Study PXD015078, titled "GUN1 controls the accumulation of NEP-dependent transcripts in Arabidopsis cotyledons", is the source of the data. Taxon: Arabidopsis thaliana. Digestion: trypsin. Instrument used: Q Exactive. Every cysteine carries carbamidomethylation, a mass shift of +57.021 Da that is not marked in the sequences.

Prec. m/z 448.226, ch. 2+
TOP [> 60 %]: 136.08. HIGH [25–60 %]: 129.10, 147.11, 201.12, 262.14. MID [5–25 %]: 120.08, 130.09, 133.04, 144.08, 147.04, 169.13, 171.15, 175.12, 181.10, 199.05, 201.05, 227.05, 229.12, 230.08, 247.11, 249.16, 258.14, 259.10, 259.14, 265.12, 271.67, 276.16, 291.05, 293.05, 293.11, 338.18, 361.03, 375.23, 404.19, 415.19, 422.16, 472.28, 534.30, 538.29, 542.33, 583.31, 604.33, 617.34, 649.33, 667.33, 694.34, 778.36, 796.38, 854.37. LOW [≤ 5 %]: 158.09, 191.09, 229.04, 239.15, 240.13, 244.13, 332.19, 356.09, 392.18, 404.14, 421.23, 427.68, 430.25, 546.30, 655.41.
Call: VEEYLDK
Posterior probability: 0.99
Calculated mass: 894.4335 Da
Cleavages seen: 6 of 6
Fragment assignments: [(129.10, "y1-H2O"), (130.09, "y1-NH3"), (136.08, "immonium Y"), (147.11, "y1"), (201.12, "a2"), (229.12, "b2"), (244.13, "y2-H2O"), (259.10, "EE internal"), (262.14, "y2"), (265.12, "EY-CO internal"), (293.11, "EY internal"), (375.23, "y3"), (392.18, "YLD internal"), (404.14, "EEY-H2O internal"), (422.16, "EEY internal"), (538.29, "y4"), (649.33, "y5-H2O"), (667.33, "y5"), (778.36, "y6-H2O"), (796.38, "y6")]